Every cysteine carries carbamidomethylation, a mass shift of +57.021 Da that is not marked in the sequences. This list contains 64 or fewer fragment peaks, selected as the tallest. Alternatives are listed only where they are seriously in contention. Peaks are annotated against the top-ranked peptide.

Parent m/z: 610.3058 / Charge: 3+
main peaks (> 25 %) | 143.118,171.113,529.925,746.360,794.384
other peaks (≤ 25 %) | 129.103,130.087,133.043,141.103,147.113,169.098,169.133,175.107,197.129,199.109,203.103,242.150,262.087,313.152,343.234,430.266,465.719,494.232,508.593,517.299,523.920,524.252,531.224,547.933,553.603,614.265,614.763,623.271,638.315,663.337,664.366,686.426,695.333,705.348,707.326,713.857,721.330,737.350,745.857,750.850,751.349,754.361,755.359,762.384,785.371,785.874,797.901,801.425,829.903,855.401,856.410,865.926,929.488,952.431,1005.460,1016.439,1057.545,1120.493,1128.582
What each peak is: 129.103 is y1-H2O; 130.087 is y1-NH3; 141.103 is AP-CO internal; 143.118 is a2; 147.113 is y1; 169.098 is AP internal; 169.133 is PV-CO internal; 171.113 is b2; 197.129 is PV internal; 199.109 is PT internal; 242.150 is b3; 262.087 is NM[+15.9949] internal; 313.152 is PTN internal; 343.234 is y3; 430.266 is y4; 517.299 is y5; 529.925 is y14 3+; 531.224 is PTNM[+15.9949]A internal; 553.603 is y15 3+; 638.315 is y11 2+; 663.337 is y12-CH4SO 2+; 664.366 is y6; 695.333 is y12 2+; 713.857 is y13-CH4SO 2+; 737.350 is y13-NH3 2+; 745.857 is y13 2+; 746.360 is y13 2+ isotope; 754.361 is b8-H2O; 762.384 is y14-CH4SO 2+; 785.371 is y14-H2O 2+; 785.874 is y14-NH3 2+; 794.384 is y14 2+; 797.901 is y15-CH4SO 2+; 801.425 is y7; 829.903 is y15 2+; 856.410 is y16-H2O 2+; 929.488 is y8; 1057.545 is y9; 1128.582 is y10
Peptide matches:
1. VAAPTNM[+15.9949]AQQHFSSPVK - 0.99
Elemental formula: C79H125N23O25S
Calculated monoisotopic mass: 1827.8938 Da
Precursor mass error: +1.0 ppm
Matched intensity: 82%
Bonds covered: 14 of 16
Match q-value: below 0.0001
Protein match: Killer protein of pyocin s3 (GPY51_13220, A0A6L9JLV3)
Location: 99-115
Taxon: Photorhabdus laumondii
Neutral mass: 1827.896 Da

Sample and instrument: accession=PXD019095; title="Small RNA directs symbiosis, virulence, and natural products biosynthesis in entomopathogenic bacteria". Origin (species): Photorhabdus laumondii. Protein cleavage by trypsin. Acquisition instrument: Q Exactive.